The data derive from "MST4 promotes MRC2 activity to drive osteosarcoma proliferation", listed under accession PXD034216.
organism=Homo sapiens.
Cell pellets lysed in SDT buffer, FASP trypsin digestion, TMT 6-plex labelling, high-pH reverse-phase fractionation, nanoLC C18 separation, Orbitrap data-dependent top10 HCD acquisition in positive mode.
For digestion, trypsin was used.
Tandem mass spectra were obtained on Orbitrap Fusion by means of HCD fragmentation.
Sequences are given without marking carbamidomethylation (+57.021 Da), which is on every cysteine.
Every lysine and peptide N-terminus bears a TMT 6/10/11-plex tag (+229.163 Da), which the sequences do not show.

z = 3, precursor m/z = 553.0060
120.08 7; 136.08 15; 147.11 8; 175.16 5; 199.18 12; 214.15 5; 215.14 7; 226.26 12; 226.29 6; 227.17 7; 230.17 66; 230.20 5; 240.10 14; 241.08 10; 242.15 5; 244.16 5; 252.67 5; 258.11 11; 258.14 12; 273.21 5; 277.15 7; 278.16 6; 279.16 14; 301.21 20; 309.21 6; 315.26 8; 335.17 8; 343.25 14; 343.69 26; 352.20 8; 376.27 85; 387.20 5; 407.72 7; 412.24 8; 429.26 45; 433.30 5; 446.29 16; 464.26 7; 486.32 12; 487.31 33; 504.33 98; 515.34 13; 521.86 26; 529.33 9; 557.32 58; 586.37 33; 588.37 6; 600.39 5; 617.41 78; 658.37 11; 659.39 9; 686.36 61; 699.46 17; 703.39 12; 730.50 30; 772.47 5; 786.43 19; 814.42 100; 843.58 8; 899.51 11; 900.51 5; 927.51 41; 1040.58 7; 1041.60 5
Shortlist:
* AQQEQLLLQK: high
Modified residues: only the fixed ones | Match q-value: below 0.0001 | Precursor neutral mass: 1655.996 Da
Peak labels: y1 = 376.27, y2 = 504.33, y2(2+) = 252.67, y3 = 617.41, y3(2+) = 309.21, y4 = 730.50, y5 = 843.58, y6(2+) = 486.32, b1 = 301.21, b2 = 429.26, b3 = 557.32, b4 = 686.36, b5 = 814.42, b6 = 927.51, y2-NH3 = 487.31, y2-NH3(2+) = 244.16, y3-NH3 = 600.39, b2-NH3 = 412.24, a1 = 273.21, a3 = 529.33, a4 = 658.37, a6 = 899.51, int LL-CO = 199.18, int QL-CO = 214.15, int LL = 227.17, int QE-H2O = 240.10, int QL = 242.15, int QE = 258.11, tag ion = 230.17